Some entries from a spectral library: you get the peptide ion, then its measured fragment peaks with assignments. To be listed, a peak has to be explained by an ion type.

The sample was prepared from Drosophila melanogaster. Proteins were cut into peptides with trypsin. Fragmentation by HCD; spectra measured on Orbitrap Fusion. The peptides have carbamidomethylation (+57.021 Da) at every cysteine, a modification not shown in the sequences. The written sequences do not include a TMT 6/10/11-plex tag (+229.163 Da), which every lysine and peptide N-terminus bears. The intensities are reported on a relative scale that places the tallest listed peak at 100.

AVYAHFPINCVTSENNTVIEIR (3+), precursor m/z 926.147
```
[110.071,86%] (imm(H))
[120.081,13%] (imm(F))
[175.119,13%] (y(1)+)
[183.149,18%] (internal PI-CO)
[211.144,8%] (internal PI)
[230.170,12%] (cleaved tag)
[275.080,6%] (internal NC)
[288.203,17%] (y(2)+)
[301.207,8%] (b(1)+)
[325.187,18%] (internal PIN)
[374.149,3%] (internal NCV)
[386.221,46%] (b(5)++)
[400.275,16%] (b(2)+)
[417.245,4%] (y(3)+)
[459.755,14%] (b(6)++)
[485.216,5%] (internal PINC)
[508.282,6%] (b(7)++)
[530.329,3%] (y(4)+)
[535.343,4%] (a(3)+)
[563.339,37%] (b(3)+)
[606.382,7%] (a(4)+)
[634.376,100%] (b(4)+)
[701.858,3%] (b(10)++)
[702.361,4%] (b(10)++ isotope)
[730.447,4%] (y(6)+)
[743.439,20%] (a(5)+)
[771.434,38%] (b(5)+)
[844.489,4%] (y(7)+)
[890.508,6%] (a(6)+)
[918.505,16%] (b(6)+)
[958.530,8%] (y(8)+)
[1087.576,6%] (y(9)+)
[1174.606,13%] (y(10)+)
[1275.650,20%] (y(11)+)
[1374.715,8%] (y(12)+)
[1375.722,10%] (y(12)+ isotope)
[1534.760,3%] (y(13)+)
[1535.761,5%] (y(13)+ isotope)
[1648.795,8%] (y(14)+)
[1649.794,10%] (y(14)+ isotope)
[1858.924,5%] (y(16)+)
[1859.928,8%] (y(16)+ isotope)
```
Probability correct: 0.99

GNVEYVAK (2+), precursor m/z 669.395
```
[136.076,5%] (imm(Y))
[230.169,100%] (cleaved tag)
[259.196,6%] (a(1)+)
[287.191,15%] (b(1)+)
[373.241,13%] (a(2)+)
[376.275,41%] (y(1)+)
[392.180,4%] (internal VEY)
[401.234,42%] (b(2)+)
[447.312,43%] (y(2)+)
[472.307,32%] (a(3)+)
[500.302,26%] (b(3)+)
[546.381,24%] (y(3)+)
[601.353,17%] (a(4)+)
[629.345,75%] (b(4)+)
[660.881,6%] (precursor-NH3++)
[709.443,33%] (y(4)+)
[764.411,20%] (a(5)+)
[792.408,73%] (b(5)+)
[838.484,26%] (y(5)+)
[863.483,9%] (a(6)+)
[891.476,38%] (b(6)+)
[937.556,8%] (y(6)+)
[962.513,17%] (b(7)+)
```
Probability correct: 0.99